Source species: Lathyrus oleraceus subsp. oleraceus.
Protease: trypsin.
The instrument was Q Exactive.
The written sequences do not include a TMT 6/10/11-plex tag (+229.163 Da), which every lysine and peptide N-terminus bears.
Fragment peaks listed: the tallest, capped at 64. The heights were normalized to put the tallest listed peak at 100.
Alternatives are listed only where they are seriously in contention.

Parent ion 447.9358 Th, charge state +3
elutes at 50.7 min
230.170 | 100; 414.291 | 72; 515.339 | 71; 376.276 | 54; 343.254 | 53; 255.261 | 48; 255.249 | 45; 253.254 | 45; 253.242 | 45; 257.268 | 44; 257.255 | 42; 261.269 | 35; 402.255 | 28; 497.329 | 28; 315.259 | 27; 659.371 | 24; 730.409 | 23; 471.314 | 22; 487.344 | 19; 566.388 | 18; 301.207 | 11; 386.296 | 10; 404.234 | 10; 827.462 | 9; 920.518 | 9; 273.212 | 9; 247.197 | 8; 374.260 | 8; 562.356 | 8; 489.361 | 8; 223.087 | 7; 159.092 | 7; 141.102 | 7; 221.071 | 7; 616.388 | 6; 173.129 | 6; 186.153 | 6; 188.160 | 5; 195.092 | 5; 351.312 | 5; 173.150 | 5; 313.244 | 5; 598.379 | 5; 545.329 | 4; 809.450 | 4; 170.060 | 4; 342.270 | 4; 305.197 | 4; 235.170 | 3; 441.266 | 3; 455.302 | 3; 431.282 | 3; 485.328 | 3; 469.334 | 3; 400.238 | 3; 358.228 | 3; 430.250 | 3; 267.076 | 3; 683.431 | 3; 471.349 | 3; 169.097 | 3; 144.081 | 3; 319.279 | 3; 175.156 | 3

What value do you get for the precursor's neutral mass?
Multiplying (m/z − 1.00728) by 3 gives a neutral mass of 1340.786 Da.

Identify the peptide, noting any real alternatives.
IATPAN[Ammonia-loss]WK (0.90)

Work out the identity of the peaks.
376.276,y1
562.356,y2
659.371,y3
730.409,y4
827.462,y5
343.254,b1
414.291,b2
515.339,b3
683.431,b5
545.329,y2-NH3
497.329,b3-H2O
315.259,a1
386.296,a2
487.344,a3
159.092,W immonium
230.170,whole tag

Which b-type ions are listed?
b1, b2, b3 and b5.

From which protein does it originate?
thioredoxin-dependent peroxiredoxin (KIW84_072235, A0A9D4ZWX1, Pisum sativum), residues 180 to 187.

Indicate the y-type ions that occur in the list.
y1, y2, y3, y4 and y5.